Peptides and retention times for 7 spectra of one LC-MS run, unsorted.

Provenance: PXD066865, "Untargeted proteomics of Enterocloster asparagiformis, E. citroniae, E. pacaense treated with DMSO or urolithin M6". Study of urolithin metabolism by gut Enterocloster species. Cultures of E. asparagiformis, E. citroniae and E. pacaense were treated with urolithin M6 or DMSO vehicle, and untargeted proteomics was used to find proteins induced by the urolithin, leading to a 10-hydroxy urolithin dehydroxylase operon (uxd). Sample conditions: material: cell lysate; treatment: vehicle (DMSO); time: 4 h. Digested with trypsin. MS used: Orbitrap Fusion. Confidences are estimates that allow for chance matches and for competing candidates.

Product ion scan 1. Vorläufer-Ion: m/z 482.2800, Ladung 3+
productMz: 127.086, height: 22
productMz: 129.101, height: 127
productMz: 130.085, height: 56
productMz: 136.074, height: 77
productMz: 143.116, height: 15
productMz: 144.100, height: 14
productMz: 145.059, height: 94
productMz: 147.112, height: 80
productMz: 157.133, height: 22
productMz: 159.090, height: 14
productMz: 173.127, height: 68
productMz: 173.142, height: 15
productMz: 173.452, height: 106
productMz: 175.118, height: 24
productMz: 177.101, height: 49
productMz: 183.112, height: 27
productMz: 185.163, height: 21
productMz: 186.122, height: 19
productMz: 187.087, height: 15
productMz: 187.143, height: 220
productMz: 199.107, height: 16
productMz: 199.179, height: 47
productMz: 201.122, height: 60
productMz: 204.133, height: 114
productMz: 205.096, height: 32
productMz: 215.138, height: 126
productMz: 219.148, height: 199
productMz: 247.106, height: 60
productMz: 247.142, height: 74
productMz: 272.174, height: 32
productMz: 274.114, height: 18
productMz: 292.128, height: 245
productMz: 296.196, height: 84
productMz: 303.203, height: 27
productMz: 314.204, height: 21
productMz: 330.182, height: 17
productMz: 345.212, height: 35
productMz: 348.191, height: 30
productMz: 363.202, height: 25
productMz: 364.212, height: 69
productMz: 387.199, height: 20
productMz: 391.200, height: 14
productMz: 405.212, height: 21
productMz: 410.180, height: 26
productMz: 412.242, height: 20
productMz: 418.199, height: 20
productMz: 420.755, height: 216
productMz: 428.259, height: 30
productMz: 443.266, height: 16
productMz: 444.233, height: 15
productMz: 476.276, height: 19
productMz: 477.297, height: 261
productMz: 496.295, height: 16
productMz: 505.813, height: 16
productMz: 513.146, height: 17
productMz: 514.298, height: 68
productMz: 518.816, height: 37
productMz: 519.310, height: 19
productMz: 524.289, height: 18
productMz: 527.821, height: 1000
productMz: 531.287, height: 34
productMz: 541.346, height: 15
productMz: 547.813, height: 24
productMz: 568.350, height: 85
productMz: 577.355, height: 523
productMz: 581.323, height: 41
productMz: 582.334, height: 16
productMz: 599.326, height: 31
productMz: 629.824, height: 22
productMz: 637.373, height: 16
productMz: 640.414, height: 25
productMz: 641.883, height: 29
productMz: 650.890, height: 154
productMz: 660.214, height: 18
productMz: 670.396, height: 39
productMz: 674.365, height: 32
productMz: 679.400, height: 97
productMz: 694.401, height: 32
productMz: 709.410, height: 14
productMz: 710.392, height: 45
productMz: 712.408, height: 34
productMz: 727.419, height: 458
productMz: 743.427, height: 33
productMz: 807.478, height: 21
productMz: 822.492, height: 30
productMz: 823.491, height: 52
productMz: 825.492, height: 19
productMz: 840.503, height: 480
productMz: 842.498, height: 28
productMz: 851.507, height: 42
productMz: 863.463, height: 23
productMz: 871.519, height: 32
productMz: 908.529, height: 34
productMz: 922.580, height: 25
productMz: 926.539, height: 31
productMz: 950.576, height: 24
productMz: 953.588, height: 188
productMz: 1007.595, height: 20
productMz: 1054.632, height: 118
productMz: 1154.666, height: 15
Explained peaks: 129.101: y1-H2O, 130.085: y1-NH3, 145.059: b2, 147.112: y1, 173.127: VT-CO internal, 177.101: GF-CO internal, 183.112: VT-H2O internal, 186.122: y2-H2O, 187.143: TL-CO internal, 201.122: VT internal, 204.133: y2, 205.096: GF internal, 215.138: TL internal, 219.148: FV-CO internal, 247.142: FV internal, 292.128: b3, 303.203: y3, 330.182: FVT-H2O internal, 348.191: FVT internal, 363.202: a4, 364.212: y7^2, 391.200: b4, 405.212: GFVT internal, 412.242: y8-NH3^2, 420.755: y8^2, 476.276: prec-H2O^3, 477.297: y9^2, 514.298: y5, 518.816: y10-H2O^2, 519.310: y10-NH3^2, 527.821: y10^2, 568.350: y11-H2O^2, 577.355: y11^2, 641.883: y12-H2O^2, 650.890: y12^2, 670.396: y6, 679.400: y13^2, 710.392: y7-NH3, 727.419: y7, 840.503: y8, 953.588: y9, 1054.632: y10
ID: SGFVTLIGRPNVGK - firm
RT (min): 85.8

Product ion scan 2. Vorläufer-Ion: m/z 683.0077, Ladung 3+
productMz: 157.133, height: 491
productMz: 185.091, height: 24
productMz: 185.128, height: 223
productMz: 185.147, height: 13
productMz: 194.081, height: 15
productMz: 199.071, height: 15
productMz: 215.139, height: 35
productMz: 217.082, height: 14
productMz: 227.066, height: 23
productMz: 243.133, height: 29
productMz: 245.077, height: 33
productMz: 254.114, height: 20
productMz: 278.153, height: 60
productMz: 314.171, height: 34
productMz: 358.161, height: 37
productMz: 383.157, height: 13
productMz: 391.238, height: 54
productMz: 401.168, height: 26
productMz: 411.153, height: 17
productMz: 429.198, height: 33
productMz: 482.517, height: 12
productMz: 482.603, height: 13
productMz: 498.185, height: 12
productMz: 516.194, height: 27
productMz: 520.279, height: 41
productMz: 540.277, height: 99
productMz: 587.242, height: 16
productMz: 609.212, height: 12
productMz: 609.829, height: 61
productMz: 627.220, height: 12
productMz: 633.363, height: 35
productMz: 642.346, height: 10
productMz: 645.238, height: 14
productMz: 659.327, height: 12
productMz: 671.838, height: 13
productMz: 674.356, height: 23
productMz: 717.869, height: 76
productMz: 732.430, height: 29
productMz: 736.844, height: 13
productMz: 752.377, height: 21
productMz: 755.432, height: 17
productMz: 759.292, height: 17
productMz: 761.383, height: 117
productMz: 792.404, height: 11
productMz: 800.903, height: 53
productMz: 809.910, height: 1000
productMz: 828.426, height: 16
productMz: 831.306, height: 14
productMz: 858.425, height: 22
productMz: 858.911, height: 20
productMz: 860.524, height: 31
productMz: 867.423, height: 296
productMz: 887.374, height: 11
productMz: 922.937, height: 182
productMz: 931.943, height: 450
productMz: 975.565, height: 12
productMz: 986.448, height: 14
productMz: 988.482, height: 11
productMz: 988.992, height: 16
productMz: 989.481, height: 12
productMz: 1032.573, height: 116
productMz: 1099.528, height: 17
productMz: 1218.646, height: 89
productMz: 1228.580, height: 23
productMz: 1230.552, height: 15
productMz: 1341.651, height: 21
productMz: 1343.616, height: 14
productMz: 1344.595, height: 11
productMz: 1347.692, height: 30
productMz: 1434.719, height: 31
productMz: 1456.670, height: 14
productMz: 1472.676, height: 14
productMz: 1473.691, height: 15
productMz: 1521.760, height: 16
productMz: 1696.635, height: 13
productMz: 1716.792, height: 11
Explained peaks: 157.133: a2, 185.091: PS internal, 185.128: b2, 199.071: SE-H2O internal, 215.139: LE-CO internal, 217.082: SE internal, 227.066: ED-H2O internal, 243.133: LE internal, 245.077: ED internal, 278.153: y2, 314.171: b3, 358.161: LED internal, 391.238: y3, 401.168: PSSE internal, 429.198: b4, 520.279: y4, 587.242: PSSEW internal, 609.829: y10^2, 633.363: y5, 659.327: y17^3, 674.356: y11^2, 717.869: y12^2, 732.430: y6, 752.377: y13-H2O^2, 761.383: y13^2, 800.903: y14-H2O^2, 809.910: y14^2, 858.425: y15-H2O^2, 858.911: y15-NH3^2, 860.524: y7, 867.423: y15^2, 922.937: y16-H2O^2, 931.943: y16^2, 988.482: y17^2, 988.992: y17^2 iso1, 1032.573: y9, 1218.646: y10, 1347.692: y11, 1434.719: y12, 1521.760: y13
ID: ALEDPSSEWGDKVLELMK - firm
RT (min): 128.5

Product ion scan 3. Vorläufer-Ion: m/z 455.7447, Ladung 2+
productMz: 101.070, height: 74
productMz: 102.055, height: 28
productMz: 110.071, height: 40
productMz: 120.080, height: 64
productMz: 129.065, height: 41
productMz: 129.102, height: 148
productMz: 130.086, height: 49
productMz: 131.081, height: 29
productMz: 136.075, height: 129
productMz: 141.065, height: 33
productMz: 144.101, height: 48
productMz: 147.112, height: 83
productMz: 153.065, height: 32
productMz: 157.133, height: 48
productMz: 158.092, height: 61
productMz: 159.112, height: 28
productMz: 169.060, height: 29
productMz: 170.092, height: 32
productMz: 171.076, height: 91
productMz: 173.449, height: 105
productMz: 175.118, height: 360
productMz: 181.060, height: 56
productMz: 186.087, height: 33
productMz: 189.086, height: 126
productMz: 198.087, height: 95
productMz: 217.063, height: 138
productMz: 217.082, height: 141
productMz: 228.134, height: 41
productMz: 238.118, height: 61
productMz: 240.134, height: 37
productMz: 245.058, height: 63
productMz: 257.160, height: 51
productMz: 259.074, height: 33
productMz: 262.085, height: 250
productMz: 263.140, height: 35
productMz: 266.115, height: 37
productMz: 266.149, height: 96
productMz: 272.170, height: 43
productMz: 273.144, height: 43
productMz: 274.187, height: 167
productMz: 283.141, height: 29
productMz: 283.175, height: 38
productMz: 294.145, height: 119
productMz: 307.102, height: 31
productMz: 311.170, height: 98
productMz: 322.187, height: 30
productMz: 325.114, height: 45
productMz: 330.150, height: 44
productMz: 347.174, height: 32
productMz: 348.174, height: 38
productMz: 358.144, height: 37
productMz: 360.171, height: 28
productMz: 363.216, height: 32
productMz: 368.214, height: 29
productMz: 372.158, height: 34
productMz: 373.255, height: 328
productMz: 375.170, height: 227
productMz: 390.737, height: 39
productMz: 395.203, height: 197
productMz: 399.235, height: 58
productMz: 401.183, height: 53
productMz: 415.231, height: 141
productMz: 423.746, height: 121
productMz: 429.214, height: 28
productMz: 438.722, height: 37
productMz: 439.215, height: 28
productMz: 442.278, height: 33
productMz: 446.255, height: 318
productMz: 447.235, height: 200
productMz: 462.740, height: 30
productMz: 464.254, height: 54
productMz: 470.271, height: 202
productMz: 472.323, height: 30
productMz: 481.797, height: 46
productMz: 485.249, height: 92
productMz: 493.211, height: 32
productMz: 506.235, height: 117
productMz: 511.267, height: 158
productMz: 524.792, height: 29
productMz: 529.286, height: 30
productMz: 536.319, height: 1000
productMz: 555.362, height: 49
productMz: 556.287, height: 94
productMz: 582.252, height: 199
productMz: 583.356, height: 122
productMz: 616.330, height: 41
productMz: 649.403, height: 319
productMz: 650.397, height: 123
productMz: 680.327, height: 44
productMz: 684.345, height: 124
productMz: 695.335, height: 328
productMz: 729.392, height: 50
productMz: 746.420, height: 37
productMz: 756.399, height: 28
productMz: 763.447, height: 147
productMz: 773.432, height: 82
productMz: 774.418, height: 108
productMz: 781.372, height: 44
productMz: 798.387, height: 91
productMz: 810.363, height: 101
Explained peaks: 136.075: Y immonium, 158.092: y1-NH3, 175.118: y1, 198.087: b2-CH4SO, 245.058: b2-NH3, 257.160: y2-NH3, 262.085: b2, 274.187: y2, 311.170: b3-CH4SO, 347.174: a3, 358.144: b3-NH3, 373.255: y3, 375.170: b3, 423.746: prec-CH4SO^2, 447.235: prec-NH3^2, 536.319: y4, 649.403: y5, 746.420: y6-NH3, 763.447: y6
ID: M(+15.99)NIYVVR - firm
RT (min): 60.5

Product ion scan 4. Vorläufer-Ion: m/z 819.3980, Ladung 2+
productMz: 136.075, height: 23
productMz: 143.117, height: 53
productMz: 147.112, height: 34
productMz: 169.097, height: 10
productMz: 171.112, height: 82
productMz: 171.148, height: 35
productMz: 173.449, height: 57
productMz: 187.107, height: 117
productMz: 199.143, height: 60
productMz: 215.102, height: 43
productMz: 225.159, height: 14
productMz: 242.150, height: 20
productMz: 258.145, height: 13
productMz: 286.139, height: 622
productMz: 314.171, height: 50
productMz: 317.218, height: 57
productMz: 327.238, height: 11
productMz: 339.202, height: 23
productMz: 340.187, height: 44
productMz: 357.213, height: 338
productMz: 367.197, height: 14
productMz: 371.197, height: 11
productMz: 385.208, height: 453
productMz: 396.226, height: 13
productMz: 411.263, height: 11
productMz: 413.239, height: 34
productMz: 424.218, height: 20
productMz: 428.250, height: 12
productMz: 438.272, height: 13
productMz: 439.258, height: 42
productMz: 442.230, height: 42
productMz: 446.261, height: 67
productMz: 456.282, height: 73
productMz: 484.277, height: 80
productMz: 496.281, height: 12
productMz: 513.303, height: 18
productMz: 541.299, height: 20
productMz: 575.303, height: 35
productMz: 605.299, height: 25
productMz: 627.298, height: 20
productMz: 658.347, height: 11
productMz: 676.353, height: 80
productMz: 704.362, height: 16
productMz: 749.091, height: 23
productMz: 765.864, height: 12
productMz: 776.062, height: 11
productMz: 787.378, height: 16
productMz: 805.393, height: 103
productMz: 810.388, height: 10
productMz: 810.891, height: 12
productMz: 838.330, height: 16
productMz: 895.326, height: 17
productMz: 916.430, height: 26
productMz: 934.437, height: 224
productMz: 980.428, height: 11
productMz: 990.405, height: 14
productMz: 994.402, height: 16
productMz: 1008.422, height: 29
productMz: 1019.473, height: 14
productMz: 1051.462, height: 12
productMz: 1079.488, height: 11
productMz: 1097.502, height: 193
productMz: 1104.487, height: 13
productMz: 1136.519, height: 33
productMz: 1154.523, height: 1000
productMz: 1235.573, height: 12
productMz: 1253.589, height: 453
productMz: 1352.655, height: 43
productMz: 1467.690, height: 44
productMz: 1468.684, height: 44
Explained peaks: 136.075: Y immonium, 143.117: a2, 147.112: y1, 171.112: b2, 171.148: VV-CO internal, 187.107: DV-CO internal, 199.143: VV internal, 215.102: DV internal, 258.145: a3, 286.139: b3, 314.171: DVV internal, 317.218: y3, 357.213: a4, 367.197: b4-H2O, 385.208: b4, 428.250: y4-H2O, 446.261: y4, 456.282: a5, 484.277: b5, 513.303: a6, 541.299: b6, 575.303: y5, 627.298: y11^2, 658.347: y6-H2O, 676.353: y6, 704.362: b7, 787.378: y7-H2O, 805.393: y7, 810.388: prec-H2O^2, 810.891: prec-NH3^2, 916.430: y8-H2O, 934.437: y8, 1079.488: y9-H2O, 1097.502: y9, 1136.519: y10-H2O, 1154.523: y10, 1235.573: y11-H2O, 1253.589: y11, 1352.655: y12, 1467.690: y13, 1468.684: y13 iso1
ID: VADVVGYEETEEGIK - firm
RT (min): 83.3

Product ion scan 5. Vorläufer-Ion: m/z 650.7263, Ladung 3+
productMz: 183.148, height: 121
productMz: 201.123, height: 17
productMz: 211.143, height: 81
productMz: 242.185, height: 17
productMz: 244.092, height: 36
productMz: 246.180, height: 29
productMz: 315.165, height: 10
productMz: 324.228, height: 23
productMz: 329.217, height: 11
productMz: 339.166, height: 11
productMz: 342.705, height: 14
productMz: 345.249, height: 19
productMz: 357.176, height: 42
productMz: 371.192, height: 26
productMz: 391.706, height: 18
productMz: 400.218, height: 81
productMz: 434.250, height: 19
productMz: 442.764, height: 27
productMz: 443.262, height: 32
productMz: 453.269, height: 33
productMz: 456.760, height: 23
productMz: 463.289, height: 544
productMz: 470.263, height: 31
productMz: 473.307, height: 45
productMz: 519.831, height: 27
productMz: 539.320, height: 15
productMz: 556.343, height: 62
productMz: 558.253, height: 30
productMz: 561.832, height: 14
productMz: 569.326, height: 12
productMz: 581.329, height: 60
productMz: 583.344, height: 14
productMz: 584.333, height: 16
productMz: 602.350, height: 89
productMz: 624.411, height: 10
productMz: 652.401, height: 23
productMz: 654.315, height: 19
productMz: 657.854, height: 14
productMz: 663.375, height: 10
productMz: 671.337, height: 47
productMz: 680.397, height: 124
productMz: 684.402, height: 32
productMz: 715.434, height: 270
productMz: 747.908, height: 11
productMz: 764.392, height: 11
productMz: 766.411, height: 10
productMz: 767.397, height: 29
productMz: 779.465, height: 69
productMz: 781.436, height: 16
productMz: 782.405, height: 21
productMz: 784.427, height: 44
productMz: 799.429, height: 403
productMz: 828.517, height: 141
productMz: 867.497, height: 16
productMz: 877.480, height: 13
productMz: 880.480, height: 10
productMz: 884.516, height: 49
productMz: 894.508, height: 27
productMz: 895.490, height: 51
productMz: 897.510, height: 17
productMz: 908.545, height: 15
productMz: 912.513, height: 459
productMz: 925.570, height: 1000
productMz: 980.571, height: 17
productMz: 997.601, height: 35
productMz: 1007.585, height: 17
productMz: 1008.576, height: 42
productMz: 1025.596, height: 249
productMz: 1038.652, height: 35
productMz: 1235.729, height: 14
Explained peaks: 183.148: LP-CO internal, 201.123: IS internal, 211.143: LP internal, 242.185: b2, 244.092: QD internal, 246.180: y2, 315.165: ISN internal, 324.228: LLP internal, 329.217: b3, 342.705: b6^2, 345.249: y3, 357.176: IQD internal, 371.192: LEQ internal, 391.706: b7-NH3^2, 400.218: b7^2, 443.262: b4, 453.269: PLLE internal, 456.760: b8^2, 463.289: y8^2, 470.263: IQDL internal, 473.307: y4, 519.831: y9^2, 539.320: b5-NH3, 556.343: b5, 561.832: b10^2, 581.329: PLLEQ internal, 602.350: y5, 680.397: PLLEQV internal, 684.402: b6, 715.434: y6, 782.405: b7-NH3, 799.429: b7, 828.517: y7, 884.516: a8, 894.508: b8-H2O, 895.490: b8-NH3, 908.545: y8-NH3, 912.513: b8, 925.570: y8, 997.601: a9, 1007.585: b9-H2O, 1008.576: b9-NH3, 1025.596: b9, 1038.652: y9, 1235.729: b11
ID: KISNIQDLLPLLEQVVK - firm
RT (min): 150.1

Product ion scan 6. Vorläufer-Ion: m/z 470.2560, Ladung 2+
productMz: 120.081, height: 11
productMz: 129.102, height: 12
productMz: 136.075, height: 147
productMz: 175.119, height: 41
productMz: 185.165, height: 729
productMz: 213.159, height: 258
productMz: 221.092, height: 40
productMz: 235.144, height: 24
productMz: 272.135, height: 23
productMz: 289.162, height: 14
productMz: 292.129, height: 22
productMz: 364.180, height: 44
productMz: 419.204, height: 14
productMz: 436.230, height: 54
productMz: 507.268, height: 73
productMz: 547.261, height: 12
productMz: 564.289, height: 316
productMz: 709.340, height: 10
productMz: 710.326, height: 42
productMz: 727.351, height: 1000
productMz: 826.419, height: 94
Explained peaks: 120.081: F immonium, 136.075: Y immonium, 175.119: y1, 185.165: a2, 213.159: b2, 221.092: YG internal, 272.135: y2-NH3, 289.162: y2, 292.129: YGA internal, 364.180: y6^2, 419.204: y3-NH3, 436.230: y3, 507.268: y4, 547.261: y5-NH3, 564.289: y5, 710.326: y6-NH3, 727.351: y6, 826.419: y7
ID: IVYGAFNR - firm
RT (min): 69.0

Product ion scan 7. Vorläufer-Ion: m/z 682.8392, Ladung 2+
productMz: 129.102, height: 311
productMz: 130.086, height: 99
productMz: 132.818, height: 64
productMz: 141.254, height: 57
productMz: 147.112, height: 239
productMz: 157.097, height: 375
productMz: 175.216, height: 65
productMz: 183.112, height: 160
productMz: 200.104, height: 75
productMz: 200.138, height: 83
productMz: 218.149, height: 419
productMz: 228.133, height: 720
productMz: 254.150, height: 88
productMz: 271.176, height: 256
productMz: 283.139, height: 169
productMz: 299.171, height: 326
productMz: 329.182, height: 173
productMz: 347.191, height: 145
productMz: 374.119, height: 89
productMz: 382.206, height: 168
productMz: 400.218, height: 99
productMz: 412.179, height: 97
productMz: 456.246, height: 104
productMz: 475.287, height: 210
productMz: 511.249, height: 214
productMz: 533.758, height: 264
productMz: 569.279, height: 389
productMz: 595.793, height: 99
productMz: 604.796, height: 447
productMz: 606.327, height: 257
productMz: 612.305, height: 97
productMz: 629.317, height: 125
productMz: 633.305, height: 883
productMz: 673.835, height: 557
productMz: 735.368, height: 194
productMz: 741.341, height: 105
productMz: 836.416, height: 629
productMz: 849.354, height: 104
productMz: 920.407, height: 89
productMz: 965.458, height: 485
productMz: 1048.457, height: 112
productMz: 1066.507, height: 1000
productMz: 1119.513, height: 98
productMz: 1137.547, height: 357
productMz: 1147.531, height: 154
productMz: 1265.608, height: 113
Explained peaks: 129.102: a2, 130.086: y1-NH3, 147.112: y1, 157.097: b2, 200.104: GAA internal, 200.138: a3, 218.149: y2, 228.133: b3, 271.176: a4, 299.171: b4, 329.182: y3-H2O, 347.191: y3, 382.206: b5-H2O, 400.218: b5, 475.287: y4, 511.249: b6-H2O, 533.758: y9^2, 569.279: y10^2, 595.793: y11-H2O^2, 604.796: y11^2, 606.327: y5, 633.305: y12^2, 673.835: prec-H2O^2, 735.368: y6, 741.341: b8-H2O, 836.416: y7, 965.458: y8, 1066.507: y9, 1137.547: y10, 1147.531: b11, 1265.608: y12
ID: VGAATETEMKEAK - firm
RT (min): 35.9